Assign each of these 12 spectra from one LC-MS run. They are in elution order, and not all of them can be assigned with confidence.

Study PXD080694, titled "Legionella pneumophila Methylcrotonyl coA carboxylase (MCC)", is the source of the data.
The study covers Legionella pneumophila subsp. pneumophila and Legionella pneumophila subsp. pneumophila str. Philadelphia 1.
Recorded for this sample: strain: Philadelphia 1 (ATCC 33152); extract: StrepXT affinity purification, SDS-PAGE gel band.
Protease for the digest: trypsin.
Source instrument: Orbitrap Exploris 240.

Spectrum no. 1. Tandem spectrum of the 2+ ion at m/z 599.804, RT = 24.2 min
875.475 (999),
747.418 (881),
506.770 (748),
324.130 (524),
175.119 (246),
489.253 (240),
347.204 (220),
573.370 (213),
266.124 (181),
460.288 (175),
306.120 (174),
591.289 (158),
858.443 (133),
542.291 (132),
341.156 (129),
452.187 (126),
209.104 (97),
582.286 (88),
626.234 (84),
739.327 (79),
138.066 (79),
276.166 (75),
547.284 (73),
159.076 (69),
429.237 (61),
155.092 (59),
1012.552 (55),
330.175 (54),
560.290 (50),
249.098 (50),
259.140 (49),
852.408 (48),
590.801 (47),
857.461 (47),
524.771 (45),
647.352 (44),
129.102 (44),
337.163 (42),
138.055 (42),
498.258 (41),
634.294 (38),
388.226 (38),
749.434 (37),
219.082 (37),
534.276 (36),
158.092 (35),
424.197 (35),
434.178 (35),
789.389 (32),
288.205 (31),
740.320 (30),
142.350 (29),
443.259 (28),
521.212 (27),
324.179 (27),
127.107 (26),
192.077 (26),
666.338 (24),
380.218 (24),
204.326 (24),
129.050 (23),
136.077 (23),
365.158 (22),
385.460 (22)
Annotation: y1 +R (175.119), y2 +T (276.166), y3 +A (347.204), y4 +I (460.288), y5 +L (573.370), y6 +C[Propionamide] (747.418), y7 +Q (875.475), y8++ +H (506.770), y9++ +A (542.291), b3 +DAH (324.130), b4 +Q (452.187), b5 +C[Propionamide] (626.234), b6 +L (739.327), b7 +I (852.408), y1-NH3 (158.092), y2-NH3 (259.140), y3-NH3 (330.175), y4-NH3 (443.259), y7-H2O (857.461), y7-NH3 (858.443), y7-H2O++ (429.237), y8-NH3++ (498.258), b3-H2O (306.120), b4-H2O (434.178), a2 (159.076), a4 (424.197), parent-H2O++ (590.801), parent-NH3++ (591.289), AH internal (209.104), HQ internal (266.124), AHQ internal (337.163)
Likeliest peptide: DAHQC[Propionamide]LIATR (0.90)

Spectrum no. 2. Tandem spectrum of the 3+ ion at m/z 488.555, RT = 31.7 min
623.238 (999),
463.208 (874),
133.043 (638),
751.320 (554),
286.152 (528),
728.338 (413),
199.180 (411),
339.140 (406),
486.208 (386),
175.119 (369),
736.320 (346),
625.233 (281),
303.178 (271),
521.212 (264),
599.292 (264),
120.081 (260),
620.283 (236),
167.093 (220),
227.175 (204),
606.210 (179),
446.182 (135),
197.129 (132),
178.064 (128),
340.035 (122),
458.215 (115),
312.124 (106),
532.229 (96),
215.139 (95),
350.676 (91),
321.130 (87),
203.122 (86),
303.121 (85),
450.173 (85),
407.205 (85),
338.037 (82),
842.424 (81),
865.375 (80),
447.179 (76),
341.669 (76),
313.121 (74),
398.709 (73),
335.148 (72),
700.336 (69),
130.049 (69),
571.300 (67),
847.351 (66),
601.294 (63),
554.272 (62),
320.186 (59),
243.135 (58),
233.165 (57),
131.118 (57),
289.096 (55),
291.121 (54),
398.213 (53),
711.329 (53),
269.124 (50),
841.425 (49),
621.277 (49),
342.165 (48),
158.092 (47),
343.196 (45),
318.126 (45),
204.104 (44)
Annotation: y1 +R (175.119), y2 +Q (303.178), y3 +C[Carbamidomethyl] (463.208), y4 +C[Carbamidomethyl] (623.238), y4++ (312.124), y5 +L (736.320), y6 +E (865.375), b3 +[Carbamidomethyl]-GSH (339.140), b4 +F (486.208), b5 +I (599.292), b6 +E (728.338), b7 +L (841.425), y1-NH3 (158.092), y2-NH3 (286.152), y3-NH3 (446.182), y4-NH3 (606.210), y6-H2O (847.351), b3-H2O (321.130), a4 (458.215), a5 (571.300), a6 (700.336), IE-CO internal (215.139), IE internal (243.135), C[Carbamidomethyl]Q internal (289.096), F immonium (120.081), C(cam) immonium (133.043)
Likeliest peptide: [Carbamidomethyl]-GSHFIELC[Carbamidomethyl]C[Carbamidomethyl]QR (0.60); alternatively GSH[Carbamidomethyl]FIELC[Carbamidomethyl]C[Carbamidomethyl]QR (0.15)
These differ only in where the modification sits.

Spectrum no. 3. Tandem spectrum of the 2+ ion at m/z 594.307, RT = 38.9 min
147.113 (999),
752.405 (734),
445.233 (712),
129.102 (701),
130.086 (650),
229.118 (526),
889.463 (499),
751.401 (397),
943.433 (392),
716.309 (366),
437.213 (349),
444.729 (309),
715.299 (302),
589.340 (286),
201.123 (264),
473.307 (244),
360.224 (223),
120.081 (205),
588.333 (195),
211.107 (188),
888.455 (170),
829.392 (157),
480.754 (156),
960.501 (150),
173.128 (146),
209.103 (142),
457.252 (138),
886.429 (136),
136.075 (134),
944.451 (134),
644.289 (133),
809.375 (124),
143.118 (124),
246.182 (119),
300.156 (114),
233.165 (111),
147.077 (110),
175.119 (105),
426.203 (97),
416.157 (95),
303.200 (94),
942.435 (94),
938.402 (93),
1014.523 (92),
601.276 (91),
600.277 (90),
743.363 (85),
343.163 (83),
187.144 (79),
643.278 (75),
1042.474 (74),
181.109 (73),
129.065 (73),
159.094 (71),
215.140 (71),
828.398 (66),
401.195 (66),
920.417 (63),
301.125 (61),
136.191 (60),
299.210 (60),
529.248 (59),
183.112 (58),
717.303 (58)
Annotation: y1 +K (147.113), y2 +V (246.182), y3 +G (303.200), y4 +G (360.224), y5 +I (473.307), y6 +D (588.333), y7 +Y (751.401), y8 +H (888.455), y8++ (444.729), b2 +[Formyl]-SL (229.118), b3 +A (300.156), b4 +H (437.213), b5 +Y (600.277), b6 +D (715.299), b7 +I (828.398), b9 +GG (942.435), y1-H2O (129.102), y1-NH3 (130.086), b2-H2O (211.107), a2 (201.123), AH-CO internal (181.109), AH internal (209.103), DIGG internal (343.163), HYD internal (416.157), Y immonium (136.075)
Likeliest peptide: [Formyl]-SLAHYDIGGVK (0.70); alternatively S[Formyl]LAHYDIGGVK (0.20)
These differ only in where the modification sits.

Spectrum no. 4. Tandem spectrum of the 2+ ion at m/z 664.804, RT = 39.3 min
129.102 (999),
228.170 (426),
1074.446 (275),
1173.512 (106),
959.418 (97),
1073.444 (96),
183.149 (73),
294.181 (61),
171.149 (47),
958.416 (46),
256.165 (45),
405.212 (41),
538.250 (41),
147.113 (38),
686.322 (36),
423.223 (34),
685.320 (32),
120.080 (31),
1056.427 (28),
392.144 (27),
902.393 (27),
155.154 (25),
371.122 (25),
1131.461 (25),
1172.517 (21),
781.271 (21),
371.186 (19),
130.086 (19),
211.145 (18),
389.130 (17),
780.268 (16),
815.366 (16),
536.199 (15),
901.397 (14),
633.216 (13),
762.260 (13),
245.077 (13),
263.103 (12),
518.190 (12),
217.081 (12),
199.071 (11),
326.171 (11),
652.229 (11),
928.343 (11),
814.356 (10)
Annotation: y1 +K (147.113), y2 +F (294.181), y3 +E (423.223), y4 +D (538.250), y5 +F (685.320), y6 +E (814.356), y7 +S (901.397), y8 +G (958.416), y9 +D (1073.444), y10 +V (1172.517), b2 +[Carbamidomethyl]-VV (256.165), y1-NH3 (130.086), y3-H2O (405.212), a1 (129.102), a2 (228.170), SE-H2O internal (199.071), SE internal (217.081), DE internal (245.077), FD internal (263.103), DGSE internal (389.130), EFD internal (392.144), F immonium (120.080)
Likeliest peptide: [Carbamidomethyl]-VVDGSEFDEFK (0.90)

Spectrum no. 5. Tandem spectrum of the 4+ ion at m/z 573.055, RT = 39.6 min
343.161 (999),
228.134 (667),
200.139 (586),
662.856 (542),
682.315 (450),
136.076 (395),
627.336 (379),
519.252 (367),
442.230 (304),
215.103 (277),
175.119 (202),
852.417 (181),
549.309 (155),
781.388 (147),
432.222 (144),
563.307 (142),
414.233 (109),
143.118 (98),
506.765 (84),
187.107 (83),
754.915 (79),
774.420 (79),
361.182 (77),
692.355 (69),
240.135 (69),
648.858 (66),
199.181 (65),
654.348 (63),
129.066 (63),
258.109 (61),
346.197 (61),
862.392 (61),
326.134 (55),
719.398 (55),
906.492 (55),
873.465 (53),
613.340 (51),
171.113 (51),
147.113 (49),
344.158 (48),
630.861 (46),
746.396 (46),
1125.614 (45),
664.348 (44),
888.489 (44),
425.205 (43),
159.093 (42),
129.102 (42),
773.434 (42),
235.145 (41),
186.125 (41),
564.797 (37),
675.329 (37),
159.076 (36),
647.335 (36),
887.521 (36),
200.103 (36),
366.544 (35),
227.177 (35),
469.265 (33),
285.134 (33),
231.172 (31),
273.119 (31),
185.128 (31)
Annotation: y1 +R (175.119), y3 +AD (361.182), y4 +A (432.222), y5 +S (519.252), y6 +Y (682.315), y7 +V (781.388), y8 +A (852.417), b2 +II (227.177), b9++ (506.765), b10 +I (1125.614), b10++ (563.307), b11++ +Q (627.336), b12++ +A (662.856), b13++ +I (719.398), b14++ +A (754.915), y2-NH3 (273.119), y3-NH3 (344.158), b12-NH3++ (654.348), b14-NH3++ (746.396), a2 (199.181), GI-CO internal (143.118), SA internal (159.076), GI internal (171.113), AI internal (185.128), QA internal (200.103), AAD internal (258.109), Y immonium (136.076)
Likeliest peptide: IIK[Carbamidomethyl]TAHSM[Oxidation]GIQAIAVYSAADR (0.35); alternatively IIKTAH[Carbamidomethyl]SM[Oxidation]GIQAIAVYSAADR (0.20); alternatively [Carbamidomethyl]-IIKTAHSM[Oxidation]GIQAIAVYSAADR (0.15)
These differ only in where the modification sits.

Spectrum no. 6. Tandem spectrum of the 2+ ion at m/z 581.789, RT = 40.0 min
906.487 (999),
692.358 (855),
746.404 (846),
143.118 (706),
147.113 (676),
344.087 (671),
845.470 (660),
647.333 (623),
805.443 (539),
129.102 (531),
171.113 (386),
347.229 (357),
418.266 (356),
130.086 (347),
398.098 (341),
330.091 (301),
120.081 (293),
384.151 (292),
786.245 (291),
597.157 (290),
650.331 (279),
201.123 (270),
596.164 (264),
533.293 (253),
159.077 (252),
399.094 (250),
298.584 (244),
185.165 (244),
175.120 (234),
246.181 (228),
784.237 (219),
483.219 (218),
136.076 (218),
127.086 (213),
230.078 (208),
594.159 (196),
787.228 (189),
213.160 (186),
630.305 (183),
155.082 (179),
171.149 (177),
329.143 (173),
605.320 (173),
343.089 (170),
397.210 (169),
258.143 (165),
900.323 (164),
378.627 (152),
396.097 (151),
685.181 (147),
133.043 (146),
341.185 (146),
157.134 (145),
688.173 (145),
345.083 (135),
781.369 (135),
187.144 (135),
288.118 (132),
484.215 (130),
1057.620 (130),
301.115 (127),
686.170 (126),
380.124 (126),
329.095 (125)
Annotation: y1 +K (147.113), y5 (650.331), y6 +M (781.369), b2 +GP (155.082), y1-H2O (129.102), y1-NH3 (130.086), a2 (127.086), Y immonium (136.076)
Likeliest peptide: GPQVMPGYWK (0.65)

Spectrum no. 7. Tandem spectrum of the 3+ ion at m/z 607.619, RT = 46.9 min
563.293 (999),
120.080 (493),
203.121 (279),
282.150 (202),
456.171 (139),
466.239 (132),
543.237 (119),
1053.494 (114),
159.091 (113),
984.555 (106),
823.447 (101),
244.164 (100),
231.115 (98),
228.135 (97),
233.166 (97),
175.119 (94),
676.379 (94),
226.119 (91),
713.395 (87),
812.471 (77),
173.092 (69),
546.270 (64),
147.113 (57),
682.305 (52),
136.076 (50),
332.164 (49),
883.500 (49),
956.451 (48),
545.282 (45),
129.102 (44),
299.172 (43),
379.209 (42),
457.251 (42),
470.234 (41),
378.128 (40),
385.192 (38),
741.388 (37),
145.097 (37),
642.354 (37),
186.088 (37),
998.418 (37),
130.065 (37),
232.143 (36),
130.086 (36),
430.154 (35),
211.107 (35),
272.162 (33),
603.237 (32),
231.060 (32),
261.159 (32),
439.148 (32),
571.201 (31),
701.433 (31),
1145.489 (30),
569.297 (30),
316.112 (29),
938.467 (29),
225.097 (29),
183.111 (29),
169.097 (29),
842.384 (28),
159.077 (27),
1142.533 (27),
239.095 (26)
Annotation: y1 +R (175.119), y2 +G (232.143), y3 +F (379.209), y4 +S (466.239), y5 +P (563.293), y5++ (282.150), y6 +L (676.379), y7 +F (823.447), y8 +D (938.467), y9 +N[Deamidated] (1053.494), b2 +IN (228.135), b3 +A (299.172), b5 +ED (543.237), b9 (998.418), b10 +F (1145.489), y5-H2O (545.282), y5-NH3 (546.270), b2-NH3 (211.107), NA internal (186.088), PQ internal (226.119), N[Deamidated]D internal (231.060), FL-CO internal (233.166), FL internal (261.159), AED internal (316.112), N[Deamidated]DF internal (378.128), NAED internal (430.154), DPQN[Deamidated] internal (456.171), PQN[Deamidated]DF internal (603.237), F immonium (120.080)
Likeliest peptide: INAEDPQN[Deamidated]DFLPSFGR (0.95)

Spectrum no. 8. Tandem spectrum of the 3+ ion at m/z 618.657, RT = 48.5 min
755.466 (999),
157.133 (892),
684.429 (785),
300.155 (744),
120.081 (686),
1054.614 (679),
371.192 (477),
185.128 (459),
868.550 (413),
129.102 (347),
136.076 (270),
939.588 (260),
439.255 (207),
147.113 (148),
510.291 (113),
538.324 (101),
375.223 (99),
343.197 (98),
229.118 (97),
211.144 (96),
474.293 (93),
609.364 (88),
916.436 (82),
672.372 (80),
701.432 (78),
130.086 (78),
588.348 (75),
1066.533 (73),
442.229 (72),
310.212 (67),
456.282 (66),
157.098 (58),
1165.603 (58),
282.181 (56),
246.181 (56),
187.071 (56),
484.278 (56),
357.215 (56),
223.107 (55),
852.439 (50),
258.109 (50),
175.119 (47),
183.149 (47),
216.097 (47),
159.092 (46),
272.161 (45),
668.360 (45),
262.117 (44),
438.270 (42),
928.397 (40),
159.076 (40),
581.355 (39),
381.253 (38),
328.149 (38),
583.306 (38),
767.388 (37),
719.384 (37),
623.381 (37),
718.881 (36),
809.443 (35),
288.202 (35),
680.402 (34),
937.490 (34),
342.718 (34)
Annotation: y1 +K (147.113), y5 (672.372), y7 +AH[Carbamidomethyl] (937.490), y8 +E (1066.533), y9 +V (1165.603), y9++ (583.306), y11++ +GL (668.360), y12++ +T (718.881), b2 +GV (157.098), y1-NH3 (130.086), y13-NH3++ (767.388), a2 (129.102), F immonium (120.081), W immonium (159.092), y12++ iso1 (719.384)
Likeliest peptide: GVFNTGLVEAH[Carbamidomethyl]PEWLK (0.65); alternatively GVFNTGLVE[Carbamidomethyl]AHPEWLK (0.05)
These differ only in where the modification sits.

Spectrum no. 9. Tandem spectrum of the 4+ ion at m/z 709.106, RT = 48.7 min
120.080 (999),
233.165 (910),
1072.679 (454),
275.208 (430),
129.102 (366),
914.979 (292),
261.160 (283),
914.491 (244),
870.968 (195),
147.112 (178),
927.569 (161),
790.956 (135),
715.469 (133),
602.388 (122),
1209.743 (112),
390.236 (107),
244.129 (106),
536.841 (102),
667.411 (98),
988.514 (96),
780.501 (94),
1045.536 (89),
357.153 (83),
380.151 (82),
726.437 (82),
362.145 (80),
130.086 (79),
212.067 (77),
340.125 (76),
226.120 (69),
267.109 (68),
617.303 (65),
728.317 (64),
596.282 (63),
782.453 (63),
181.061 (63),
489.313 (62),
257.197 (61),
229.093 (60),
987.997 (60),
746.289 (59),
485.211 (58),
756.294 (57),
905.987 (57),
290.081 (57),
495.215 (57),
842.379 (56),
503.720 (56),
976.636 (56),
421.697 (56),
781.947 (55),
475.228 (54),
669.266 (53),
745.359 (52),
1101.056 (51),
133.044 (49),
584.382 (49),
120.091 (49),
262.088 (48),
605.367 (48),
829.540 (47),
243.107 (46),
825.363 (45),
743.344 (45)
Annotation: y1 +K (147.112), y2 +K (275.208), y3 +D (390.236), y4 +V (489.313), y5 +L (602.388), y6 +L (715.469), y9 +PFI (1072.679), y9++ (536.841), y10 +H (1209.743), y10++ (605.367), y12++ +LE (726.437), y13++ +E (790.956), y14++ +C[Carbamidomethyl] (870.968), y15++ +S (914.491), y16++ +M[Oxidation] (987.997), b2 +FI (261.160), b5 +NNQ (617.303), b6 +Q (745.359), y1-H2O (129.102), y1-NH3 (130.086), y2-H2O (257.197), y5-H2O (584.382), y13-H2O++ (781.947), y13-NH3++ (782.453), y15-NH3++ (905.987), b7-NH3 (842.379), a2 (233.165), NN internal (229.093), NQ internal (243.107), DK internal (244.129), EH internal (267.109), C[Carbamidomethyl]E internal (290.081), NNQ internal (357.153), NNQQ internal (485.211), F immonium (120.080), C(cam) immonium (133.044)
Likeliest peptide: FINNQQNM[Oxidation]SC[Carbamidomethyl]ELEHPFILLVDKK (0.99)

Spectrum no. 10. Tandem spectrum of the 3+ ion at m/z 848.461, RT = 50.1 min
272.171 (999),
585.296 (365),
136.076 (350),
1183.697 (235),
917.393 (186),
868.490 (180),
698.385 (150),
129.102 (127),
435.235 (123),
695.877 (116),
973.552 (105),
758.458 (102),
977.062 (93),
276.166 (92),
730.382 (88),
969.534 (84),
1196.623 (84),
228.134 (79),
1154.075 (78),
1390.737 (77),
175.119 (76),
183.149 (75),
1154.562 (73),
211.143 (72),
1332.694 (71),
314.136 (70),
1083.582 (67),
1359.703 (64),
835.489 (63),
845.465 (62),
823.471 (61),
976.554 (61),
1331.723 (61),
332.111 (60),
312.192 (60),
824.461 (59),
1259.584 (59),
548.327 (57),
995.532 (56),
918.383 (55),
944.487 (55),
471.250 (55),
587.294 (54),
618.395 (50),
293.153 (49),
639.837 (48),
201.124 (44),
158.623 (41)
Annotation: y1 +R (175.119), y3 +PY (435.235), y4 +L (548.327), y6 +PL (758.458), y8 +TN (973.552), y10 +PL (1183.697), b8 (823.471), b13 (1196.623), b14 +Y (1359.703), PLT internal (312.192), Y immonium (136.076)
Likeliest peptide: IVSSHSLVTASGGYPLTNPLLPYR isolated at M+1 (0.90)

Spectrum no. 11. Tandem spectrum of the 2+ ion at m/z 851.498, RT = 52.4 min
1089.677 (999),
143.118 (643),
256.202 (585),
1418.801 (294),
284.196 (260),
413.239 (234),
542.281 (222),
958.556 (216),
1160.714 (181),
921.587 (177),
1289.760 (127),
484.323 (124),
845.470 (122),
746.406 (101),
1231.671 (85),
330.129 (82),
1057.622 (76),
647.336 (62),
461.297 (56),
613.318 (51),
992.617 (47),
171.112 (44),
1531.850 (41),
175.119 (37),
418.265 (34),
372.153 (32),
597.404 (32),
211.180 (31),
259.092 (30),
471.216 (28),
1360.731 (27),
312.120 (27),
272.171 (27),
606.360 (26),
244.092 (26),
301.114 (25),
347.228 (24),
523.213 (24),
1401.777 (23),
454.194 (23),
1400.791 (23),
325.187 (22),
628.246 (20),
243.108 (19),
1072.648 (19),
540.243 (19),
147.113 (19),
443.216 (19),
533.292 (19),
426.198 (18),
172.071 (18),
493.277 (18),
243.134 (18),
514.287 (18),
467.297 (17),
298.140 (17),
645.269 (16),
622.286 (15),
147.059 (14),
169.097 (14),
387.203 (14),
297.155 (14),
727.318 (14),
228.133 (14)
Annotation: y1 +R (175.119), y4 +PVL (484.323), y5 +L (597.404), y8 +PNL (921.587), y8++ (461.297), y9 +A (992.617), y10 +P (1089.677), y11 +A (1160.714), y12 +E (1289.760), y13 +E (1418.801), b1 +[Carbamidomethyl]-I (171.112), b2 +I (284.196), b3 +E (413.239), b4 +E (542.281), b5 +A (613.318), y4-NH3 (467.297), y10-NH3 (1072.648), y13-H2O (1400.791), y13-NH3 (1401.777), a1 (143.118), a2 (256.202), a4 (514.287), AP internal (169.097), NL internal (228.133), IE internal (243.134), EE internal (259.092), EAP internal (298.140), EEA-H2O internal (312.120), PNL internal (325.187), EEA internal (330.129), IEEA internal (443.216), PAPNL internal (493.277), PAPNLL internal (606.360)
Likeliest peptide: [Carbamidomethyl]-IIEEAPAPNLLPVLR (0.85)

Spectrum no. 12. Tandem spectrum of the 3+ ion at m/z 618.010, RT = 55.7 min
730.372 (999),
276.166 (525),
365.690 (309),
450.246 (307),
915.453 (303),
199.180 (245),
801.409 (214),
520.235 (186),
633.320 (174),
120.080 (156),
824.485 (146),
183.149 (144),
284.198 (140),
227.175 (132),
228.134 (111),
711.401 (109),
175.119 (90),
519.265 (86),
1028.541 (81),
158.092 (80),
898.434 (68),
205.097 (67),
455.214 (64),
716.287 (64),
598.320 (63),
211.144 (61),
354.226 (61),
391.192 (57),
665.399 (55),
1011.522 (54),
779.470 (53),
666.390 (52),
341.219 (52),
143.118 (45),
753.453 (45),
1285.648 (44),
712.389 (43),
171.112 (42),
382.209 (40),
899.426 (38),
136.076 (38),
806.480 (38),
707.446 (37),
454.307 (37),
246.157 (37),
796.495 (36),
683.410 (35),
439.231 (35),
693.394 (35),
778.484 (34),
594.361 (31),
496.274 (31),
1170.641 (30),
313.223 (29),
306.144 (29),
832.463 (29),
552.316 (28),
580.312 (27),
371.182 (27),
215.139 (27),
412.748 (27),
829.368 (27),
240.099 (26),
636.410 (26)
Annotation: y1 +R (175.119), y2 +T (276.166), y3 +D (391.192), y4 +E (520.235), y5 +I (633.320), y6 +P (730.372), y6++ (365.690), y7 +A (801.409), y8 +N (915.453), y9 +L (1028.541), y12 +S[Formyl]AA (1285.648), y17+++ (580.312), b2 +IL (227.175), b3 +G (284.198), b5 +LG (454.307), b8 +LS[Formyl]A (753.453), b9 +A (824.485), y1-NH3 (158.092), y8-NH3 (898.434), y9-NH3 (1011.522), b9-H2O (806.480), a2 (199.180), a9 (796.495), LG-CO internal (143.118), LG internal (171.112), PI-CO internal (183.149), PI internal (211.144), LN internal (228.134), LGLG internal (341.219), PIED internal (455.214)
Likeliest peptide: ILGLGLS[Formyl]AALNAPIEDTR (0.65)